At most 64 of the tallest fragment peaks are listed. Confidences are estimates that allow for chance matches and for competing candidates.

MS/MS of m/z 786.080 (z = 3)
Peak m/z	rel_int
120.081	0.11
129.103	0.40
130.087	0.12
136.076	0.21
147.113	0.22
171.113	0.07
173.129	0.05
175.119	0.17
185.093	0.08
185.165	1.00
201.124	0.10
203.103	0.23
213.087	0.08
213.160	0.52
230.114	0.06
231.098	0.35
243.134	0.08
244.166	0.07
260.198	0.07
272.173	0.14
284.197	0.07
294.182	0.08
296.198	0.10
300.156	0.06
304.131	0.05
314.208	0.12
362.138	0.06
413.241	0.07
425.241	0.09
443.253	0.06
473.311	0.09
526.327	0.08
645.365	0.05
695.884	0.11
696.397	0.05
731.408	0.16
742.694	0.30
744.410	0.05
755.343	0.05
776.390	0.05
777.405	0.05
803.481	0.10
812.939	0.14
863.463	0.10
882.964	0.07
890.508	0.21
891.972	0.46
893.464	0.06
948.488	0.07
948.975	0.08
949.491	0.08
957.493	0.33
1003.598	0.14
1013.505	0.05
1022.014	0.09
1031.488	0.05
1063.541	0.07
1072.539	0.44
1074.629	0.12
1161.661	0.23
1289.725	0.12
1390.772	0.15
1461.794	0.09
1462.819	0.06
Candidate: LVTEMGTYATQSALSSSRPTKK (confident)
PTMs: none; Elemental formula: C100H170N28O35S; Calculated mass: 2355.2104 Da; Bond coverage: 16 of 21; Source protein: Coatomer subunit beta (COPB1, P53618); Observed mass: 2355.218 Da; Residues the ladder does not order: L1-V2, S16-R18, P19-K21
Ions assigned: y1-H2O (129.103), y1-NH3 (130.087), Y immonium (136.076), y1 (147.113), VT-CO internal (173.129), a2 (185.165), VT internal (201.124), TE-CO internal (203.103), TE-H2O internal (213.087), b2 (213.160), TQ internal (230.114), TE internal (231.098), b3-H2O (296.198), b3 (314.208), TEM internal (362.138), b4-H2O (425.241), b4 (443.253), y4 (473.311), y12++ (645.365), y13++ (695.884), y14++ (731.408), y7 (803.481), y15++ (812.939), y16++ (863.463), y17-H2O++ (882.964), y8 (890.508), y17++ (891.972), y18-H2O++ (948.488), y18-NH3++ (948.975), y18++ (957.493), y9 (1003.598), y19-NH3++ (1013.505), y19++ (1022.014), y20-H2O++ (1063.541), y20++ (1072.539), y10 (1074.629), y11 (1161.661), y12 (1289.725), y13 (1390.772), y14 (1461.794)

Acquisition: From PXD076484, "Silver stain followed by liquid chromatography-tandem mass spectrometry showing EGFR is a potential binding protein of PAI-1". Material from Homo sapiens was analysed. Experimental condition: strain: Panc-1; material: pancreatic ductal adenocarcinoma cells; treatment: pull-down with bait Flag-PAI-1; extract: anti-Flag immunoprecipitate. Protein digestion was performed with trypsin. Recorded with HCD fragmentation (instrument: Q Exactive Plus).